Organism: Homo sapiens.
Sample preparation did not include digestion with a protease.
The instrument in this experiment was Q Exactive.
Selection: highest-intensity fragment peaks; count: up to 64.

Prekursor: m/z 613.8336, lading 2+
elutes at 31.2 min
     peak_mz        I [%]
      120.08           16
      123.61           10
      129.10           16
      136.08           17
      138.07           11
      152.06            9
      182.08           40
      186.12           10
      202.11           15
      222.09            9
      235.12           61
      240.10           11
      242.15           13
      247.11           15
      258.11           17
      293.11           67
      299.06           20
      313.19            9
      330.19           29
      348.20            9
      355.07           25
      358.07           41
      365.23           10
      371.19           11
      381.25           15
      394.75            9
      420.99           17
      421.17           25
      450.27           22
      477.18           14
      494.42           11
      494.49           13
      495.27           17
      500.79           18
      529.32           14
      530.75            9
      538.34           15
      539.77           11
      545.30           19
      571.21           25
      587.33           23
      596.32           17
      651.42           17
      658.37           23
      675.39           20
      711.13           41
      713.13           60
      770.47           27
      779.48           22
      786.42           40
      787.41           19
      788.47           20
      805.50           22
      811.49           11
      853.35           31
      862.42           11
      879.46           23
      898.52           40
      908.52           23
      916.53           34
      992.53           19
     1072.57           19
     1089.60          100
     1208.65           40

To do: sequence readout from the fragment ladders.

The precursor, m/z 613.8336 with charge state 2+, has neutral mass 1225.653 Da.

y series, C-terminal end first, starting from the mass of water plus a proton (19.018):
y1 182.08: +163.06 = Y
y 879.46: +697.38 = an open gap
y 992.53: +113.07 = L/I
y 1089.60: +97.07 = P
Beyond the last y ion, up to the whole peptide (MH+): 137.06 = H

The b ions, taken from the N-terminus, build up from a proton (1.007):
b2 235.12: +234.11 = a gap, perhaps A + Y, or F + S, or H + P
b3 348.20: +113.08 = L/I
b 675.39: +327.19 = an open gap
b 788.47: +113.08 = L/I
b 916.53: +128.06 = Q
Last b ion to MH+ minus water: 292.12 = a gap, perhaps E + Y

The complement of y 182.08 lies 129.06 from b 916.53: E

These steps get as far as HPL<gap 327.19>LQEY, leaving the gaps open. Any L could be I.

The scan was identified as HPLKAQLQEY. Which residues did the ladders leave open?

The gap of 327.19 is KAQ, calculated 327.191.
Calculated mass 1225.646 Da; observed 1225.653 Da.

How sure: firm
Peak annotations: imm(Y) (136.08), y1+ (182.08), b2+ (235.12), internal-QE-H2O (240.10), internal-QL (242.15), internal-QE (258.11), y2-H2O+ (293.11), internal-AQL (313.19), b3-H2O+ (330.19), b3+ (348.20), internal-LQE (371.19), b7++ (394.75), y3-H2O+ (421.17), b8-NH3++ (450.27), b5-H2O+ (529.32), internal-PLKAQ (538.34), y9++ (545.30), b6-NH3+ (658.37), b6+ (675.39), b7-H2O+ (770.47), b7+ (788.47), y7-NH3+ (862.42), y7+ (879.46), b8-H2O+ (898.52), b8+ (916.53), y8+ (992.53), y9-NH3+ (1072.57), y9+ (1089.60)